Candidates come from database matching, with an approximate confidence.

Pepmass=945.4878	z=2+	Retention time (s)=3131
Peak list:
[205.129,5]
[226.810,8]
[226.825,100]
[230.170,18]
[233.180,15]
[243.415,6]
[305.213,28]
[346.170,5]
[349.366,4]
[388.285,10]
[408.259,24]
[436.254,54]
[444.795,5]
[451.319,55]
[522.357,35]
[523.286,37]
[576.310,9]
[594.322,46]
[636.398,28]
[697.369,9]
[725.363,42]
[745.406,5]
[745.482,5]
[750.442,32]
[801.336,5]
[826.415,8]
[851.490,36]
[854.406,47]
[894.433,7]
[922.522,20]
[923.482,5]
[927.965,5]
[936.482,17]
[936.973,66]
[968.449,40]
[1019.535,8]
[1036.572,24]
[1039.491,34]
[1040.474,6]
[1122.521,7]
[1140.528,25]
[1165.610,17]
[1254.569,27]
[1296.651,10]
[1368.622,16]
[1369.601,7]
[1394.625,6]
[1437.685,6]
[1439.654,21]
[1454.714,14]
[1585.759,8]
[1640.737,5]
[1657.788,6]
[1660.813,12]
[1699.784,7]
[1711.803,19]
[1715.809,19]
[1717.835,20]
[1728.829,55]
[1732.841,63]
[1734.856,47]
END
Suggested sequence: [TMTpro]-MSAMENATNNAK[TMTpro], 0.99
Modified residues: a TMTpro tag on the N-terminus and a TMTpro tag on K12
Elemental formula: C65[13C]14H134N18[15N]4O26S2
Backbone bonds with an ion: 11 of 11
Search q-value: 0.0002
Protein match: ATP synthase gamma chain (atpG, Q6MGM6)
Organism: Bdellovibrio bacteriovorus
Neutral mass: 1888.961 Da
Order not fixed by the main ion series: none
Peak assignments: 305.213 = whole tag; 408.259 = a1; 436.254 = b1; 451.319 = y1; 522.357 = y2; 523.286 = b2; 576.310 = b3-H2O; 594.322 = b3; 636.398 = y3; 697.369 = a4; 725.363 = b4; 750.442 = y4; 826.415 = a5; 851.490 = y5; 854.406 = b5; 922.522 = y6; 936.482 = parent-H2O^2+; 936.973 = parent-NH3^2+; 968.449 = b6; 1019.535 = y7-NH3; 1036.572 = y7; 1039.491 = b7; 1122.521 = b8-H2O; 1140.528 = b8; 1165.610 = y8; 1254.569 = b9; 1296.651 = y9; 1368.622 = b10; 1437.685 = y11-NH3; 1439.654 = b11; 1454.714 = y11

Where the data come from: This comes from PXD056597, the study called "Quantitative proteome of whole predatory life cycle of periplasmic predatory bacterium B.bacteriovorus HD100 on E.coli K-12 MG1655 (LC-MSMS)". Sampled organism(s): Bdellovibrio bacteriovorus HD100. Sample conditions: strain: HD100 and K-12 MG1655; material: cell pellet; genotype: wild type; medium: Ca/HEPES buffer. Proteolysis was carried out with trypsin. Run on Orbitrap Fusion Lumos.